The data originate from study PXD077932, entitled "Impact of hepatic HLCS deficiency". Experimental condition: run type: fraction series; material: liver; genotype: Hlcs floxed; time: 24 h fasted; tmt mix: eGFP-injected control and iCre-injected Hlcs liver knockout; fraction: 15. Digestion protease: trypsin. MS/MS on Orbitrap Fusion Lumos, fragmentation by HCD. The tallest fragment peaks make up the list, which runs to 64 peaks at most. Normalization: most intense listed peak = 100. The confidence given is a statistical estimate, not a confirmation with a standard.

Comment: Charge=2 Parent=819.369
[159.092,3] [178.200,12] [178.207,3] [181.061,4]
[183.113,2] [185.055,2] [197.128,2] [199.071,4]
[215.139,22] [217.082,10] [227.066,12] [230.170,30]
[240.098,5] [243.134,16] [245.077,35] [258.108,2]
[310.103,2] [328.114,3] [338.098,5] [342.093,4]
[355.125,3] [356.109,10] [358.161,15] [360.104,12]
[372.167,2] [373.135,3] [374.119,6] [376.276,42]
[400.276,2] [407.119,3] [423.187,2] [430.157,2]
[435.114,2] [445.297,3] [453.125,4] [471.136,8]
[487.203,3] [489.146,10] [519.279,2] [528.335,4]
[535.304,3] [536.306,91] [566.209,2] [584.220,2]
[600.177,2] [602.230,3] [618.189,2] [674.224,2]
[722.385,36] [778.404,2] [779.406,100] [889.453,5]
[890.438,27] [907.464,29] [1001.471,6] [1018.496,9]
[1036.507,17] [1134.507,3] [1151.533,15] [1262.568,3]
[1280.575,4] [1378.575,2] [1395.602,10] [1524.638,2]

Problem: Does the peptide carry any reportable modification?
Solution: Yes, this peptide carries carbamidomethylation on C10 and a TMT 6/10/11-plex tag on K11.

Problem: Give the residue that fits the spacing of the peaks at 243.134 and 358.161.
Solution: Observed difference: 115.027. Matching residue: aspartate (D). Residue mass: 115.027.

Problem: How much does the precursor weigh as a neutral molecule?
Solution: With 1.00728 as the proton mass, (m/z − 1.00728) × 2 = 1636.723 Da.

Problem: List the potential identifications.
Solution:
1. IEDEDEQGWC(cam)K(tmt) (high, 99%)

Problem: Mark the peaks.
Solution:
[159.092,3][imm. W] [178.200,12][?] [178.207,3][?] [181.061,4][?]
[183.113,2][?] [185.055,2][?] [197.128,2][?] [199.071,4][?]
[215.139,22][a(2)] [217.082,10][internal-ED-CO] [227.066,12][internal-ED-H2O] [230.170,30][tag ion]
[240.098,5][internal-EQ-H2O] [243.134,16][b(2)] [245.077,35][internal-ED] [258.108,2][internal-EQ]
[310.103,2][?] [328.114,3][?] [338.098,5][?] [342.093,4][internal-DED-H2O]
[355.125,3][internal-DEQ-H2O] [356.109,10][internal-EDE-H2O] [358.161,15][b(3)] [360.104,12][internal-DED]
[372.167,2][internal-QGW] [373.135,3][internal-DEQ] [374.119,6][internal-EDE] [376.276,42][y(1)]
[400.276,2][?] [407.119,3][?] [423.187,2][?] [430.157,2][internal-DEQG]
[435.114,2][?] [445.297,3][?] [453.125,4][?] [471.136,8][?]
[487.203,3][b(4)] [489.146,10][internal-EDED] [519.279,2][y(2)-NH3] [528.335,4][?]
[535.304,3][?] [536.306,91][y(2)] [566.209,2][?] [584.220,2][b(5)-H2O]
[600.177,2][?] [602.230,3][b(5)] [618.189,2][?] [674.224,2][?]
[722.385,36][y(3)] [778.404,2][?] [779.406,100][y(4)] [889.453,5][?]
[890.438,27][y(5)-NH3] [907.464,29][y(5)] [1001.471,6][?] [1018.496,9][y(6)-H2O]
[1036.507,17][y(6)] [1134.507,3][y(7)-NH3] [1151.533,15][y(7)] [1262.568,3][y(8)-H2O]
[1280.575,4][y(8)] [1378.575,2][y(9)-NH3] [1395.602,10][y(9)] [1524.638,2][y(10)]

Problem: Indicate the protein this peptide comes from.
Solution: Protein kinase C and casein kinase substrate in neurons protein 2 (Pacsin2, Q9WVE8), residues 456 to 466.